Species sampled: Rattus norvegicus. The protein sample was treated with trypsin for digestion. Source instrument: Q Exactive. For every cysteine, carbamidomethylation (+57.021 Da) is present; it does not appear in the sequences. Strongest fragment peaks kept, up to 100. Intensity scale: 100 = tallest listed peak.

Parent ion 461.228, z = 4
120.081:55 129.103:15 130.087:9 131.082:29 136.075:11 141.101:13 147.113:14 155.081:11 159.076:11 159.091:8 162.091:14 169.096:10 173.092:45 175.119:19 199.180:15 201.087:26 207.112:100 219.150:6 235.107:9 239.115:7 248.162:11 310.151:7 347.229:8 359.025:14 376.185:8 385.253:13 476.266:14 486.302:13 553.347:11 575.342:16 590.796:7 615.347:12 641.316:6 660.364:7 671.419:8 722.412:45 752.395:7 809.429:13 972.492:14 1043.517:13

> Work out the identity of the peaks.
| m/z | ion |
|---|---|
| 120.081 | immonium F |
| 131.082 | internal SA-CO |
| 136.075 | immonium Y |
| 141.101 | internal AP-CO |
| 155.081 | internal AT-H2O |
| 159.076 | internal SA |
| 169.096 | internal AP |
| 173.092 | internal AT |
| 175.119 | y1 |
| 207.112 | a2 |
| 235.107 | b2 |
| 239.115 | internal TH |
| 310.151 | internal ATH |
| 385.253 | y3 |
| 486.302 | y4 |
| 590.796 | y10(2+) |
| 615.347 | y5 |
| 641.316 | y11(2+) |
| 752.395 | y6 |
| 809.429 | y7 |
| 972.492 | y8 |
| 1043.517 | y9 |

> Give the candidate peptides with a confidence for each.
  SFSAPATHAYGHETPLR [near certain, 99%]